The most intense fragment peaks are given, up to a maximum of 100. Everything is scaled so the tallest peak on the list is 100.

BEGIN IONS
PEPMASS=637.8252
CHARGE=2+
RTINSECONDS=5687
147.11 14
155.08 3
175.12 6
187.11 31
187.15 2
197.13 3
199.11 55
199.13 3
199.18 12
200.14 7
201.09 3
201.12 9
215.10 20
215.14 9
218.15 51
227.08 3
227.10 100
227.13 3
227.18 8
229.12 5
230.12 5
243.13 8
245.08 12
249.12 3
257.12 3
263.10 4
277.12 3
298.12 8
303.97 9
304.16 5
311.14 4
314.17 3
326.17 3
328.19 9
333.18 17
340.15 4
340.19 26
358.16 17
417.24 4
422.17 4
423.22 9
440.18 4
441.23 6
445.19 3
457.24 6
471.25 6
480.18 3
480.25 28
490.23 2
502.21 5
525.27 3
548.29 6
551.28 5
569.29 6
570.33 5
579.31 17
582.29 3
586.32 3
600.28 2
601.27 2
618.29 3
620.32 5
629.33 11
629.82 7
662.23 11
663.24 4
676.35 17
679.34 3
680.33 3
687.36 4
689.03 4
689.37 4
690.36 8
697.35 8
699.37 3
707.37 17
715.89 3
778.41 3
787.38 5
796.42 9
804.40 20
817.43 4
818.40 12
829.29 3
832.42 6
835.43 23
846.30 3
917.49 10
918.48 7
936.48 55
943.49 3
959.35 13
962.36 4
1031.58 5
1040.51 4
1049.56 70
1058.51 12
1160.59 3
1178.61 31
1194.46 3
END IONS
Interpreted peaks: 175.12 = y_1, 304.16 = y_2, 417.24 = y_3, 548.29 = y_4, 676.35 = y_5, 804.40 = y_6, 917.49 = y_7, 245.08 = b_2, 358.16 = b_3, 471.25 = b_4, 787.38 = y_6-NH3, 340.15 = b_3-H2O
Proposed sequence: EDLLQQMLER (90%)
Modified residues: none | Chemical formula: C53H91N15O19S | Matched intensity: 11% | Bonds covered: 8 of 9 | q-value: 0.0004 | Observed mass: 1273.636 Da

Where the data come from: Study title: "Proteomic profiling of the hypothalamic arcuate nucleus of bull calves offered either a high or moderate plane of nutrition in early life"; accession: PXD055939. Sample: Bos taurus. Sample conditions: material: hypothalamic arcuate nucleus. Proteins were subjected to digestion with trypsin. MS instrument: Q Exactive HF | fragmentation: HCD.